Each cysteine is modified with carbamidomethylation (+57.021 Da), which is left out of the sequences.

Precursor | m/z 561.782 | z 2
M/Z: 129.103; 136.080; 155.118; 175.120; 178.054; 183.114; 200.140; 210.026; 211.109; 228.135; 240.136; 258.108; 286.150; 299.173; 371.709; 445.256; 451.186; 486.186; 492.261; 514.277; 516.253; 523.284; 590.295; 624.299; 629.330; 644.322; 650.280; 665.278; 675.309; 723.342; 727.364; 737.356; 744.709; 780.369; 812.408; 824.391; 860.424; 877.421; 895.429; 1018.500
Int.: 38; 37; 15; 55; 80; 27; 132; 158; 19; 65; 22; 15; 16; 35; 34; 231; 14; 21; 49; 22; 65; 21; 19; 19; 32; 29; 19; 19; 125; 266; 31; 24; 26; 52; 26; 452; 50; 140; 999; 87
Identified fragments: y1 +R = 175.120; y4 +AAQ = 445.256; y6 +YD = 723.342; y7 +T = 824.391; y8 +A = 895.429; b2 +NL = 228.135; b3 +A = 299.173; y2-NH3 = 286.150; y8-H2O = 877.421; b2-NH3 = 211.109; a2 = 200.140; internal DAA = 258.108; internal ATYD = 451.186
Putative peptide: NLATYDAAQR
Certainty: confident, 99%
Cleavages seen: 5 of 9; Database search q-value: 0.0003; Organism: Chlamydomonas reinhardtii

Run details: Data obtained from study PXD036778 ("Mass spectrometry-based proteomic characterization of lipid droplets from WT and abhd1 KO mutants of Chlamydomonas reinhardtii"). The sample analysed here came from Chlamydomonas reinhardtii. Sample conditions: material: isolated lipid droplets; treatment: nitrogen starvation; genotype: wild type. Protease for the digest: trypsin. MS instrument: Q Exactive HF.